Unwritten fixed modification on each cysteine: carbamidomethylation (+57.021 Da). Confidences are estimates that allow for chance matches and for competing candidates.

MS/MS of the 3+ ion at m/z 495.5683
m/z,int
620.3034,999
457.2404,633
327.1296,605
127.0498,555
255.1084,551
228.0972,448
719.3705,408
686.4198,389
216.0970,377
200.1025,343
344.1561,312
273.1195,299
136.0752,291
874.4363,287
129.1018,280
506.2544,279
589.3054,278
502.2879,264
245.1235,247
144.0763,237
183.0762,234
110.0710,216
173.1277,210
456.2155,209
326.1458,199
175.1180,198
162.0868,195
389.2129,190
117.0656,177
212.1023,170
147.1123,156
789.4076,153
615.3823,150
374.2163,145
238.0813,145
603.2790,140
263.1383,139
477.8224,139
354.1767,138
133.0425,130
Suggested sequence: CEALHGDISQAQR 90%
PTMs: only the fixed ones | Chemical formula: C59H97N21O22S | Theoretical neutral mass: 1483.6838 Da | Precursor error: -0.5 ppm | Bonds covered: 5 of 12 | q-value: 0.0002 | Stretches of unproven order: C1-L4, G6-I8, S9-Q10, A11-Q12
Peak labels: y8 = 874.4363 | y9++ = 506.2544 | y5 = 589.3054 | imm(H) = 110.0710 | y1 = 175.1180 | y3 = 374.2163 | a1 = 133.0425

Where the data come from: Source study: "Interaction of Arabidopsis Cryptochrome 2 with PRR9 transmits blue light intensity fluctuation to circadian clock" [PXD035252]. Sample origin: Arabidopsis thaliana. The sample: genotype: PRR9:PRR9-GFP transgenic; material: seedlings; treatment: blue light 40 µmol m-2 s-1; time: 5 h blue light from ZT0 (ZT5); medium: MS medium with 3% sucrose; extract: GFP-Trap immunoprecipitation of PRR9-GFP, on-bead trypsin digest. The protease used was trypsin. MS instrument: Orbitrap Fusion Lumos | fragmentation: HCD.